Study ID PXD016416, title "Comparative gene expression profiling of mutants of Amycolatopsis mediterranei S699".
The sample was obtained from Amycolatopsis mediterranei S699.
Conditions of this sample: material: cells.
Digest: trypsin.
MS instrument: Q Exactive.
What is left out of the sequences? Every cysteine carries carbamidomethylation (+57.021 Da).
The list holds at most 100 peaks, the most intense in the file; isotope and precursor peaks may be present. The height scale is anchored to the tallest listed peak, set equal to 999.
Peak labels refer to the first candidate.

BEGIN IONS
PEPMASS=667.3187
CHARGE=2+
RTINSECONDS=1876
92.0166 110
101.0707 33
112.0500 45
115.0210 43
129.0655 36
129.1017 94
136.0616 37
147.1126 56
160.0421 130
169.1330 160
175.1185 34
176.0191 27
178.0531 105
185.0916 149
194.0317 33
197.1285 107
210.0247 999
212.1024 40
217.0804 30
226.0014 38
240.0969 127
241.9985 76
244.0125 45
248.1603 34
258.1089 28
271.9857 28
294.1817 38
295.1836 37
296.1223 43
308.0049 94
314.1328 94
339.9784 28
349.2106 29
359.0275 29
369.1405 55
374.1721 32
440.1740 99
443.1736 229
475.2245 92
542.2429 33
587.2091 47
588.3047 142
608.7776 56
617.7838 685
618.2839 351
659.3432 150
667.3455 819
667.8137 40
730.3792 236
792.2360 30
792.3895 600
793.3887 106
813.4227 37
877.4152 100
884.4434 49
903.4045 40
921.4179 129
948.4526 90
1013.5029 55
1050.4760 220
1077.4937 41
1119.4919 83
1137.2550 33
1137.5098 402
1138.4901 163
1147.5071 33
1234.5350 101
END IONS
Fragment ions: 147.1126 [y1 +K] | 248.1603 [y2 +T] | 349.2106 [y3 +T] | 792.3895 [y7] | 1050.4760 [y9 +EE] | 1137.5098 [y10 +S] | 617.7838 [y11^2 +P] | 197.1285 [b2 +VP] | 542.2429 [b5 +SEE] | 129.1017 [y1-H2O] | 1119.4919 [y10-H2O] | 608.7776 [y11-H2O^2] | 169.1330 [a2] | 296.1223 [internal-PSE-H2O] | 314.1328 [internal-PSE] | 443.1736 [internal-PSEE] | 618.2839 [y11^2 iso1] | 793.3887 [y7 iso1]
Suggested sequence: VPSEEPNTMTTK, probability 99%
Calculated monoisotopic mass: 1332.6231 Da
Precursor mass error: -0.2 ppm
Bonds covered: 7 of 11
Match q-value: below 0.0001
Source protein: YncI copper-binding domain-containing protein (RAM_00475, A0A9R0NQ68)
Protein's organism: Amycolatopsis mediterranei
Measured neutral mass: 1332.623 Da
Residues whose order the peaks leave open: P6-M9
Probably co-isolated: EQEAM[Oxidation]AALNEGR (2+, m/z 667.80): 175.1185 [y1] | 258.1089 [b2] | 475.2245 [y4] | 659.3432 [y6] | 730.3792 [y7] | 877.4152 [y8] | 948.4526 [y9] | 1077.4937 [y10]